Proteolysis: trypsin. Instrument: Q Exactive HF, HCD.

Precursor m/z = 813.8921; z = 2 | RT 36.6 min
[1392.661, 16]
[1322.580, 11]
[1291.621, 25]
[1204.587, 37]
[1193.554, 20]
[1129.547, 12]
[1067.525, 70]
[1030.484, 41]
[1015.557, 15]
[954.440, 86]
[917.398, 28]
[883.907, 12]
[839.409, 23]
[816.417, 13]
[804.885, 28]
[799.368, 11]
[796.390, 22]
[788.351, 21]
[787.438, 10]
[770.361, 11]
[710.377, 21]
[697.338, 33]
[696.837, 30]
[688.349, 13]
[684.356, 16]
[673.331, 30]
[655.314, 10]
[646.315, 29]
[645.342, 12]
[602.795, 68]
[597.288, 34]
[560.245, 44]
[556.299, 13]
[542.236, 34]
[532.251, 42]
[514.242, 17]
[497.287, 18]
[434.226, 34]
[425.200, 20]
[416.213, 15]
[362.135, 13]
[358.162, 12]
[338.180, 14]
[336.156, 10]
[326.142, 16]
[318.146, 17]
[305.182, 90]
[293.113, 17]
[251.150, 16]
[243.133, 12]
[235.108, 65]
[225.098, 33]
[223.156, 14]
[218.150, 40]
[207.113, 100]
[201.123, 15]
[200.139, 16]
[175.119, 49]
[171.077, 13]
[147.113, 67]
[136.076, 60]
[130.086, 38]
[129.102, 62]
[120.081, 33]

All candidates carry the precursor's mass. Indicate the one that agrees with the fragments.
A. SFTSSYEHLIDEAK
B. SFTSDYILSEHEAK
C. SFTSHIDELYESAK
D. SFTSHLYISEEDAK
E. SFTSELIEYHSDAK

C, SFTSHIDELYESAK. For the b and y ions, the match counts are 11 for A, 11 for B, 25 for C, 15 for D and 11 for E.

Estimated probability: 99%
Identified fragments:
147.113 → y1
218.150 → y2
305.182 → y3
434.226 → y4
597.288 → y5
710.377 → y6
839.409 → y7
954.440 → y8
1067.525 → y9
1204.587 → y10
602.795 → y10(2+)
1291.621 → y11
646.315 → y11(2+)
1392.661 → y12
696.837 → y12(2+)
770.361 → y13(2+)
235.108 → b2
336.156 → b3
560.245 → b5
673.331 → b6
788.351 → b7
917.398 → b8
1030.484 → b9
1193.554 → b10
1322.580 → b11
129.102 → y1-H2O
130.086 → y1-NH3
200.139 → y2-H2O
201.123 → y2-NH3
416.213 → y4-H2O
318.146 → b3-H2O
542.236 → b5-H2O
655.314 → b6-H2O
207.113 → a2
532.251 → a5
804.885 → parent-H2O(2+)
223.156 → int. HI-CO
225.098 → int. SH
243.133 → int. EL
251.150 → int. HI
293.113 → int. YE
338.180 → int. SHI
358.162 → int. IDE
120.081 → imm(F)
136.076 → imm(Y)
697.338 → y12(2+) iso1